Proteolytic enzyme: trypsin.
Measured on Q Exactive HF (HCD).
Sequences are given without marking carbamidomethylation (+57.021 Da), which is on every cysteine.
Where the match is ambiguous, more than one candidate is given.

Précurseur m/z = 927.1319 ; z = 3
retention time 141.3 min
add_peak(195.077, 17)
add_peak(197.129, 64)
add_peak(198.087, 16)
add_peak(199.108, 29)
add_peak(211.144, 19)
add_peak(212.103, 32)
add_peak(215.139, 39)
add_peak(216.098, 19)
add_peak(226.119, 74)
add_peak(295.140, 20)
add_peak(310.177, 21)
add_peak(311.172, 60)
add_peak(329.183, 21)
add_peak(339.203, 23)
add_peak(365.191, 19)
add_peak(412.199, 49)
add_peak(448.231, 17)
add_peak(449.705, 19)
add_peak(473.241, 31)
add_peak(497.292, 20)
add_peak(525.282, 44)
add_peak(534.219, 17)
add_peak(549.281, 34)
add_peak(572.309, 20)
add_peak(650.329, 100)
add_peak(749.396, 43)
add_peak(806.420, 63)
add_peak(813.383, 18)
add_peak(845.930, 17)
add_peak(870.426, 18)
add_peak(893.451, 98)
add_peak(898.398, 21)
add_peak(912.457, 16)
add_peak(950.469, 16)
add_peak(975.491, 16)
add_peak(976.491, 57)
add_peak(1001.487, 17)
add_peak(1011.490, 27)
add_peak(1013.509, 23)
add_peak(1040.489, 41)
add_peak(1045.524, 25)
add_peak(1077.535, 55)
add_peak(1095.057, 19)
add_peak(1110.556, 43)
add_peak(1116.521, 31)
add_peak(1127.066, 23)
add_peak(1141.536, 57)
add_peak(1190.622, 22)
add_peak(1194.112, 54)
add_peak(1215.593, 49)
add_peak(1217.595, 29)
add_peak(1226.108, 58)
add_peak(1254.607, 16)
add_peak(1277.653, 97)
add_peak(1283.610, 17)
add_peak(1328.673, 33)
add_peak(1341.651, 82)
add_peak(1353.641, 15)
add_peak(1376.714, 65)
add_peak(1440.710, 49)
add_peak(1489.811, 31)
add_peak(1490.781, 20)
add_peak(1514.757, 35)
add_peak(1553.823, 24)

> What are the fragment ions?
448.23 (y3 +CLR) | 549.28 (y4 +T) | 650.33 (y5 +T) | 749.40 (y6 +V) | 806.42 (y7 +G) | 893.45 (y8 +S) | 1040.49 (y9 +M[+15.9949]) | 1141.54 (y10 +T) | 1254.61 (y11 +L) | 1341.65 (y12 +S) | 1440.71 (y13 +V) | 845.93 (y15 2+ +HL) | 1045.52 (y19 2+) | 1127.07 (y20 2+ +Y) | 1226.11 (y22 2+ +PT) | 215.14 (b2 +LT) | 329.18 (b3 +N) | 976.49 (y9-CH4SO) | 1077.54 (y10-CH4SO) | 1190.62 (y11-CH4SO) | 1277.65 (y12-CH4SO) | 1376.71 (y13-CH4SO) | 1489.81 (y14-CH4SO) | 1095.06 (y20-CH4SO 2+) | 1194.11 (y22-CH4SO 2+) | 1217.60 (y22-NH3 2+) | 197.13 (b2-H2O) | 311.17 (b3-H2O) | 198.09 (internal TN-H2O) | 199.11 (internal PT) | 212.10 (internal NP) | 216.10 (internal TN) | 365.19 (internal LNH) | 534.22 (internal PTYGD)

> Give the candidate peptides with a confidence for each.
- LTNPTYGDLNHLVSLTM[+15.9949]SGVTTCLR (prob. 0.99)

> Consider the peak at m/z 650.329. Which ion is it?
m/z 650.329 = y5; the last 5 residues (TTCLR), charge 1+.

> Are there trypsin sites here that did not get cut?
Missed sites: 0.

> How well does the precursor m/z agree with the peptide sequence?
Theoretical m/z 927.1300; mass error +2.1 ppm.